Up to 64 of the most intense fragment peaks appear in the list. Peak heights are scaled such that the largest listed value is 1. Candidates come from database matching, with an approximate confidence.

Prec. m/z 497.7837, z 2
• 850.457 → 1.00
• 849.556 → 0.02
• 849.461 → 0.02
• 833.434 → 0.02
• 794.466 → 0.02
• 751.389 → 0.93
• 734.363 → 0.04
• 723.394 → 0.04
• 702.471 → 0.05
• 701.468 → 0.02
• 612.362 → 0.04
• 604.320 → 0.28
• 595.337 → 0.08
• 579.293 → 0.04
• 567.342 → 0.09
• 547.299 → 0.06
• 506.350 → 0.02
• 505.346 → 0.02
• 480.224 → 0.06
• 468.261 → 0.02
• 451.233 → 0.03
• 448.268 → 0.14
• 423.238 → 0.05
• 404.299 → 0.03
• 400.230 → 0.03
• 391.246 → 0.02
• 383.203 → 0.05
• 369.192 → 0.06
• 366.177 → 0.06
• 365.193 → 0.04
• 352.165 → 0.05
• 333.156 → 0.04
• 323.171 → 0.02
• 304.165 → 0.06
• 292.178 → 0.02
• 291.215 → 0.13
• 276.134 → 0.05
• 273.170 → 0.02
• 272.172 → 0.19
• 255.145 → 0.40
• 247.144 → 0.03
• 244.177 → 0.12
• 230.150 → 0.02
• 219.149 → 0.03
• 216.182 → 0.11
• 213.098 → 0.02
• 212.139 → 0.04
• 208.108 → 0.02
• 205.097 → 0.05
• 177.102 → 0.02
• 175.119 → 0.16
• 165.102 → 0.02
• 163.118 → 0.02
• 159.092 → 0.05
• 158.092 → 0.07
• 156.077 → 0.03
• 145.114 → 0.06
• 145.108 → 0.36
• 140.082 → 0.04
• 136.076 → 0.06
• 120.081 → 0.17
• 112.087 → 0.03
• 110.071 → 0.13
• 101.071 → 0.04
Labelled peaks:
751.389  y6
255.145  y2-NH3
145.108  intact tag
604.320  y5
272.172  y2
120.081  immonium F
175.119  y1
448.268  b3
244.177  b1
216.182  a1
567.342  a4
595.337  b4
158.092  y1-NH3
547.299  y4
480.224  int(FGFQ)
276.134  int(FQ)
383.203  y3-NH3
205.097  int(FG)
352.165  int(FGF)
723.394  b5
734.363  y6-NH3
101.071  immonium Q
333.156  int(GFQ)
400.230  y3
112.087  immonium R-NH3
177.102  int(FG-CO)
391.246  b2
Sequence: (+144.10)-VFGFQPR 0.99
Molecular formula: C45[13C]3H71N12[15N]O10
Precursor mass error: +1.1 ppm
Intensity explained: 61%
Bond coverage: 6 of 6
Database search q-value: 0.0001
Source protein: Proteasome assembly chaperone 1 (Psmg1, Q9JK23)
Protein positions: 154-160
Stretches of unproven order: none

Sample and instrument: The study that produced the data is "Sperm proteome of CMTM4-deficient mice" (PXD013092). Source organism: Mus musculus. The sample: material: sperm; itraq mix: Cmtm4 knockout and wild type. Protease for the digest: trypsin. Instrument of acquisition: Q Exactive.